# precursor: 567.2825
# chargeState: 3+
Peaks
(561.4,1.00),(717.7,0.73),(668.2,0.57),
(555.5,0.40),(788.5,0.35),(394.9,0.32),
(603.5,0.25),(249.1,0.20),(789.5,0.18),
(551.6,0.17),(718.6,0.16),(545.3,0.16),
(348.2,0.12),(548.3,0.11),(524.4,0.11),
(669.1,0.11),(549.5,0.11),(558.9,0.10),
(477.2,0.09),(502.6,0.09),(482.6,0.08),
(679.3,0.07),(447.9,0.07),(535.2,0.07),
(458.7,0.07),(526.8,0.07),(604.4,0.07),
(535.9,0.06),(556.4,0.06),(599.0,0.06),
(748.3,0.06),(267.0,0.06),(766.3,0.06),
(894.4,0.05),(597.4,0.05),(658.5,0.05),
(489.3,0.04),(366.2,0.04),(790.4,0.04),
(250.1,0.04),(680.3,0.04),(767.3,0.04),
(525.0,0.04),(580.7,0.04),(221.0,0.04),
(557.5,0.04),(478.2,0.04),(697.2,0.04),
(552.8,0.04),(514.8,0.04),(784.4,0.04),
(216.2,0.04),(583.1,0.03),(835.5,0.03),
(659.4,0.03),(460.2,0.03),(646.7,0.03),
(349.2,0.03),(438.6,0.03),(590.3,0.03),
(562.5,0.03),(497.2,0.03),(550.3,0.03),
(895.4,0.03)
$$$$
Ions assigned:
249.1 b2-H2O
267.0 b2
348.2 b3-H2O
366.2 b3
394.9 y8(2+)
458.7 y9(2+)
477.2 b4-H2O
478.2 b4-H2O M+1
489.3 y5
502.6 y10(2+)
524.4 y15(3+)
548.3 b5-H2O
558.9 y11-H2O(2+)
561.4 precursor-H2O(3+)
603.5 y12(2+)
668.2 y13(2+)
679.3 b6-H2O
680.3 b6-H2O M+1
697.2 b6
717.7 y14(2+)
766.3 b7-H2O
784.4 b7
788.5 y8
789.5 y8 M+1
Matches:
#1 EHVEAMSKPSDVVGSK (prob. 0.99)
Modifications: none | Precursor error: +0.6 ppm | Intensity explained: 65% | Cleavages seen: 8 of 15 | Measured neutral mass: 1698.826 Da

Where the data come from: Species of origin: Chlamydomonas reinhardtii. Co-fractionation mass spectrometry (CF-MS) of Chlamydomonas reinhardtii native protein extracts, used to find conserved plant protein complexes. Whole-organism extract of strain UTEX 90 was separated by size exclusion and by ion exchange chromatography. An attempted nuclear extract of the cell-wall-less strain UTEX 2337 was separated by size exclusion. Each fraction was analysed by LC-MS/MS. Conditions of this sample: run type: fraction series; strain: UTEX 2337 (cell wall-less); material: whole cells; extract: nuclear extract (CelLytic PN kit); method: size exclusion fractionation (BioSep-SEC-s4000), Orbitrap Fusion; fraction: 27. Enzymatic digestion was performed using trypsin. Fragment m/z values are accurate only to about 0.5.